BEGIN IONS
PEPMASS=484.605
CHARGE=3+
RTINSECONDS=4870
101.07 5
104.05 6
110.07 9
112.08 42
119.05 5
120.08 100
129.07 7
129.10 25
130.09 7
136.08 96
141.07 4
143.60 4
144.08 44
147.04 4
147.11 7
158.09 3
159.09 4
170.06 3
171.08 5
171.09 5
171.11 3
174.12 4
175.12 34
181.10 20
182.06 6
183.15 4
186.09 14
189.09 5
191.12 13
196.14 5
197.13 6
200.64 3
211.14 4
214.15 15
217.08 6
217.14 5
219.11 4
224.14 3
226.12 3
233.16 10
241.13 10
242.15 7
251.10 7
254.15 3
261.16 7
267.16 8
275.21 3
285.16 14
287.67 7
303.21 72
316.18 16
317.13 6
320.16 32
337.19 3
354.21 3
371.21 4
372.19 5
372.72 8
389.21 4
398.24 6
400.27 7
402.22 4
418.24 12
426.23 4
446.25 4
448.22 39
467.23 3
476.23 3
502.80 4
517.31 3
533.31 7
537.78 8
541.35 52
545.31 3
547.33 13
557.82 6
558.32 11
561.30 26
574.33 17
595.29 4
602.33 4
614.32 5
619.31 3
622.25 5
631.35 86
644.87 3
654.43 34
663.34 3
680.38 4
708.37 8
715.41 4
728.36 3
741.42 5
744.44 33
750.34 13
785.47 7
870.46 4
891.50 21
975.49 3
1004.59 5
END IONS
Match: [Formyl]-YKQIFLGGVDKR (about even, 50%); or YK[Formyl]QIFLGGVDKR (about even, 40%)
Protein match: ADP/ATP translocase 2 (Slc25a5, P51881)
Protein positions: 95-106
Protein's organism: Mus musculus
Peak assignments, taking the likeliest candidate:
m/z 175.12: y1
m/z 303.21: y2
m/z 418.24: y3
m/z 517.31: y4
m/z 574.33: y5
m/z 287.67: y5^2+
m/z 631.35: y6
m/z 316.18: y6^2+
m/z 744.44: y7
m/z 372.72: y7^2+
m/z 891.50: y8
m/z 446.25: y8^2+
m/z 1004.59: y9
m/z 502.80: y9^2+
m/z 320.16: b2
m/z 448.22: b3
m/z 561.30: b4
m/z 708.37: b5
m/z 158.09: y1-NH3
m/z 143.60: y2-NH3^2+
m/z 614.32: y6-NH3
m/z 557.82: y10-H2O^2+
m/z 558.32: y10-NH3^2+
m/z 533.31: a4
m/z 680.38: a5
m/z 171.11: int LG
m/z 214.15: int QI-CO
m/z 233.16: int IF-CO
m/z 242.15: int QI
m/z 261.16: int IF
m/z 101.07: imm(Q)
m/z 120.08: imm(F)
m/z 136.08: imm(Y)

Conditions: Organism(s): Mus musculus. Recorded for this sample: genotype: wild type; material: kidney; extract: integral membrane fraction (carbonate-extracted); time: adult. The digest was prepared with trypsin.